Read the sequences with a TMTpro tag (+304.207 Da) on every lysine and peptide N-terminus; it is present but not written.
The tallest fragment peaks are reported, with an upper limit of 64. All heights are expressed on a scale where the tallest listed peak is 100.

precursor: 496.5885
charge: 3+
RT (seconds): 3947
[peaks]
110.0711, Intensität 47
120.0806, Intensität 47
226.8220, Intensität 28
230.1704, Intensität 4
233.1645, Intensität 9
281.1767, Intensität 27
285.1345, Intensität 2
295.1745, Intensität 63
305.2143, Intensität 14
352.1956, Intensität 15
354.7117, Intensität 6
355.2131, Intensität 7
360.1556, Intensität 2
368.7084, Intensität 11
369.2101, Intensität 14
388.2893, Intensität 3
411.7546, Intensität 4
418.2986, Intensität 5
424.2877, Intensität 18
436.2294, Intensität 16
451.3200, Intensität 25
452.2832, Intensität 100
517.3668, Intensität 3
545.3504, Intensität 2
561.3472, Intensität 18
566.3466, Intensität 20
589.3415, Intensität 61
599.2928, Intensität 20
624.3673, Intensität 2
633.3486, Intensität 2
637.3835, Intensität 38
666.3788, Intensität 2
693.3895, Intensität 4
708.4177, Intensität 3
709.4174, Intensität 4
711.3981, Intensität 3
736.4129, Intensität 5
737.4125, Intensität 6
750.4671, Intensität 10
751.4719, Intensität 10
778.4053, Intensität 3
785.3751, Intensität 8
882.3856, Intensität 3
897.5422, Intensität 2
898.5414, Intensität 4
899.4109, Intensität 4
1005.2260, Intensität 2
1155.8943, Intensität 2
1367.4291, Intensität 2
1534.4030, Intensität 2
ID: FHNWYGFGR
Probability correct: 98%
Other candidates: none
Modified residues: only the fixed ones; Calculated monoisotopic mass: 1486.7431 Da; Mass error: +0.4 ppm; Matched intensity: 61%; Cleavages seen: 5 of 8; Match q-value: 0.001; Precursor neutral mass: 1486.744 Da
Annotation: 436.23 = y4, 599.29 = y5, 785.38 = y6, 899.41 = y7, 452.28 = b1, 589.34 = b2, 295.17 = b2 2+, 352.20 = b3 2+, 882.39 = y7-NH3, 424.29 = a1, 561.35 = a2, 110.07 = imm. H, 120.08 = imm. F, 305.21 = intact tag
Likely also present: FHFIADK, 3+, precursor 495.96. Ions: 451.32 = y1, 566.35 = y2, 637.38 = y3, 736.41 = b3, 750.47 = y4, 897.54 = y5

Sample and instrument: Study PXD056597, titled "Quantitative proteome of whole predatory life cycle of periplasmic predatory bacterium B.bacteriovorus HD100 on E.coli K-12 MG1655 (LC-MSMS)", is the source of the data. Species of origin: Bdellovibrio bacteriovorus HD100. Sample conditions: strain: HD100 and K-12 MG1655; material: cell pellet; genotype: wild type; medium: Ca/HEPES buffer. The protease here was trypsin. The mass spectrometer used for acquisition was Orbitrap Fusion Lumos.